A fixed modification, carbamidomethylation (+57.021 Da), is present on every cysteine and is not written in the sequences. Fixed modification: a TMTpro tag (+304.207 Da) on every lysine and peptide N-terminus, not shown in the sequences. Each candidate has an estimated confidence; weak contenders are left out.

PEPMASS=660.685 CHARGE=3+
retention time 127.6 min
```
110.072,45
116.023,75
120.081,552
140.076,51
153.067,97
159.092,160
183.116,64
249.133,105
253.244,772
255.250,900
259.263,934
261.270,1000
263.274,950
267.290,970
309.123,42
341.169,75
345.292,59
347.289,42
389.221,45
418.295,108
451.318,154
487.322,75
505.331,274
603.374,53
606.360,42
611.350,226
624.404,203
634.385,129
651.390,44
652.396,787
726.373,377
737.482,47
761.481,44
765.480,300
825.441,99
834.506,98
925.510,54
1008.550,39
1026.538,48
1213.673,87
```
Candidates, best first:
1. LSFICTEVDCK (99%)
Modified residues: only the fixed ones
Molecular formula: C74[13C]14H144N16[15N]4O26S2
Matched intensity: 33%
Bond coverage: 9 of 10
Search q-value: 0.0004
Neutral mass: 1979.033 Da
Explained peaks:
Imm-F 120.081
b1 418.295
y1 451.318
b2-H2O 487.322
b2 505.331
y2 611.350
a3 624.404
b3-H2O 634.385
b3 652.396
y3 726.373
a4 737.482
b4 765.480
y4 825.441
b5 925.510
b6-H2O 1008.550

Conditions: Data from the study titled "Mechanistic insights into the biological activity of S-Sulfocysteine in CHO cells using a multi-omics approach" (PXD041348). This one is from Cricetulus griseus. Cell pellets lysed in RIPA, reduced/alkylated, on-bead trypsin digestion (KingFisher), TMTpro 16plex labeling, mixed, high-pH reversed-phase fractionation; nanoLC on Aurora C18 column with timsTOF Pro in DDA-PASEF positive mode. Sample conditions: run type: fraction series; strain: CHO-K1 GS; material: cells; extract: tryptic peptides, high pH reversed-phase fraction; fraction: fraction 3. The protease used was trypsin. Instrument: timsTOF Pro.